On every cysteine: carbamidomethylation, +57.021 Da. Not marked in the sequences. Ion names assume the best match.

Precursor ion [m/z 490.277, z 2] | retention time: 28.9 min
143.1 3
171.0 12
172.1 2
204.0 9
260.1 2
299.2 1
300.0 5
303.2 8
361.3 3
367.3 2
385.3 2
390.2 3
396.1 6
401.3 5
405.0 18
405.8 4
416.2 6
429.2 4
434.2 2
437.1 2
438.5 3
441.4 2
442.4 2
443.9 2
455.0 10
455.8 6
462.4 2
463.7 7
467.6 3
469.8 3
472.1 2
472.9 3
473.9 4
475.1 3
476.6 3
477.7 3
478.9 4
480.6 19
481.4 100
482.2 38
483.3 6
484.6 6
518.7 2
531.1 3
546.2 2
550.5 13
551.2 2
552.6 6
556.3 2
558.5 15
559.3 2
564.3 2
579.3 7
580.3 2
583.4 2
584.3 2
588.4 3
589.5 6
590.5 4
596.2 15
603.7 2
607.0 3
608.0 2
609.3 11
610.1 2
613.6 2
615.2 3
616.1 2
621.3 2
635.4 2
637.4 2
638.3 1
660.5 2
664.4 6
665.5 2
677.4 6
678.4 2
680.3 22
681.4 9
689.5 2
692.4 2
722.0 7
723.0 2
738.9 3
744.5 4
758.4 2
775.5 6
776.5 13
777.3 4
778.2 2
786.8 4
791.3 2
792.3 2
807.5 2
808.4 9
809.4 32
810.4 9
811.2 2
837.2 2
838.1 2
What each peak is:
  204.0 y2 +GK
  303.2 y3 +V
  416.2 y4 +L
  579.3 y5 +Y
  680.3 y6 +T
  809.4 y7 +Q(+0.98)
  171.0 b2 +GL
  300.0 b3 +Q(+0.98)
  401.3 b4 +T
  564.3 b5 +Y
  677.4 b6 +L
  776.5 b7 +V
  546.2 b5-H2O
  143.1 a2
  481.4 parent-H2O 2+
  580.3 y5 13C
  678.4 b6 13C
  681.4 y6 13C
  777.3 b7 13C
  810.4 y7 13C
Matches:
  GLQ(+0.98)TYLVGK [high]
Modified residues: deamidation on Q3
Molecular formula: C45H74N10O14
Monoisotopic mass: 978.5386 Da
Matched intensity: 42%
Cleavages seen: 6 of 8
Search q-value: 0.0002

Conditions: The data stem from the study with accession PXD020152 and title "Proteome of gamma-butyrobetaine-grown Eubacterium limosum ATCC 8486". Biological source: Eubacterium limosum. Enzyme: trypsin. Instrument of acquisition: Orbitrap Fusion. The fragment scans are low resolution (about ±0.5 m/z).